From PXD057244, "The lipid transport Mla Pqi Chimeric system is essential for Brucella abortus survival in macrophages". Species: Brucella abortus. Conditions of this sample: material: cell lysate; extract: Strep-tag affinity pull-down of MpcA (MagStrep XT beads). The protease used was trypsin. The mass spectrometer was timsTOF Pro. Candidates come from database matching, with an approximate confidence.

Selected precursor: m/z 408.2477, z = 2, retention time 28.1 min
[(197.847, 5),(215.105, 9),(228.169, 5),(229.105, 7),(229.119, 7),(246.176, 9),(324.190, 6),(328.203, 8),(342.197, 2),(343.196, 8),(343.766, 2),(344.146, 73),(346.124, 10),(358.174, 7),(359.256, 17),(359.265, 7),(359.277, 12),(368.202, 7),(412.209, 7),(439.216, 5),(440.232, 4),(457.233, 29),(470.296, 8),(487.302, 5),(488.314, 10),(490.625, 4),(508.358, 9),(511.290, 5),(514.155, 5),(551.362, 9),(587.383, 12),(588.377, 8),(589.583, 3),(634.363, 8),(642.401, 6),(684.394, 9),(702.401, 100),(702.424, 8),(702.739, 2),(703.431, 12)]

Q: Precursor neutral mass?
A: 814.481 Da = 2 × (m/z − 1.00728).

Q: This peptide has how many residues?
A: Residue count: 7.

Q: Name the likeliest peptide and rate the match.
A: IDVEIVK
Reliability: 98%
Other candidates: none found

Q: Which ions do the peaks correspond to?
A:
- y3, 359.265
- y4, 488.314
- y5, 587.383
- y6, 702.401
- b2, 229.119
- b4, 457.233
- y4-H2O, 470.296
- y6-H2O, 684.394
- y6-NH3^2+, 343.196
- b4-H2O, 439.216
- internal DV, 215.105
- internal DVE, 344.146

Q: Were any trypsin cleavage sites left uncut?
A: Zero missed sites.

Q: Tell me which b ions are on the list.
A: b2 and b4.

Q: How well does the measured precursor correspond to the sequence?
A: The calculated value is m/z 408.2473, and the resulting error is +1.0 ppm.